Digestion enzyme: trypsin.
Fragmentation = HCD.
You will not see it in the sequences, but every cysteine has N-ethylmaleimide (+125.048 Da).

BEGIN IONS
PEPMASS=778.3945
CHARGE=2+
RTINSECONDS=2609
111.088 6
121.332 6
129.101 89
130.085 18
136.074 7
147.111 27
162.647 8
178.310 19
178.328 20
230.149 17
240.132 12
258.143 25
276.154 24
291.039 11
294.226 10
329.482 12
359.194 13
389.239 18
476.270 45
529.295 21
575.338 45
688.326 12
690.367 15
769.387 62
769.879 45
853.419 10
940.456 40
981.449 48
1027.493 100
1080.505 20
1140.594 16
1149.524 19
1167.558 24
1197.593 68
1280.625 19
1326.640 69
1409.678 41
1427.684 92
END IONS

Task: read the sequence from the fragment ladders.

The precursor at m/z 778.3945, charge 2+, has a neutral mass of 1554.774 Da.

y series read C-terminus first; origin at water plus a proton (19.018):
y1 147.111: +128.093 = K
y2 276.154: +129.043 = E
y3 389.239: +113.085 = L/I
y4 476.270: +87.031 = S
y5 575.338: +99.068 = V
y6 690.367: +115.029 = D
y7 853.419: +163.052 = Y
y8 940.456: +87.037 = S
y9 1027.493: +87.037 = S
y11 1197.593: +170.100 = a gap that may be A + V, or G + L/I (this step gives no order)
y12 1326.640: +129.047 = E
y13 1427.684: +101.044 = T
Difference between MH+ and the last y ion: 128.10 = K

b-ion series, N-terminus onward, starting at 1.007 (a proton):
b2 230.149: +229.142 = a gap that may be K + T (this step gives no order)
b3 359.194: +129.045 = E
b5 529.295: +170.101 = a gap that may be A + V, or G + L/I (this step gives no order)
b? 981.449: +452.154 = an open gap
b? 1080.505: +99.056 = V
b? 1280.625: +200.120 = a gap that may be L/I + S, or T + V (this step gives no order)
b? 1409.678: +129.053 = E
Beyond the last b ion, up to the whole peptide (MH+, less water): 128.09 = K

These steps get as far as KTE<gap 170.101>SSYDVSLEK, leaving the gaps open. I and L are not distinguished.

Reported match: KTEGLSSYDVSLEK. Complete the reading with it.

170.101 = GL (calculated 170.106)
Its calculated mass is 1554.778 Da, and the precursor gives 1554.774.

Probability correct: 99%
Fragment matches: [(129.101, "y1-H2O+"), (130.085, "y1-NH3+"), (136.074, "imm(Y)"), (147.111, "y1+"), (230.149, "b2+"), (258.143, "y2-H2O+"), (276.154, "y2+"), (359.194, "b3+"), (389.239, "y3+"), (476.270, "y4+"), (529.295, "b5+"), (575.338, "y5+"), (690.367, "y6+"), (769.387, "p-H2O++"), (769.879, "p-NH3++"), (853.419, "y7+"), (940.456, "y8+"), (981.449, "b9+"), (1027.493, "y9+"), (1080.505, "b10+"), (1149.524, "b11-H2O+"), (1167.558, "b11+"), (1197.593, "y11+"), (1280.625, "b12+"), (1326.640, "y12+"), (1409.678, "b13+"), (1427.684, "y13+")]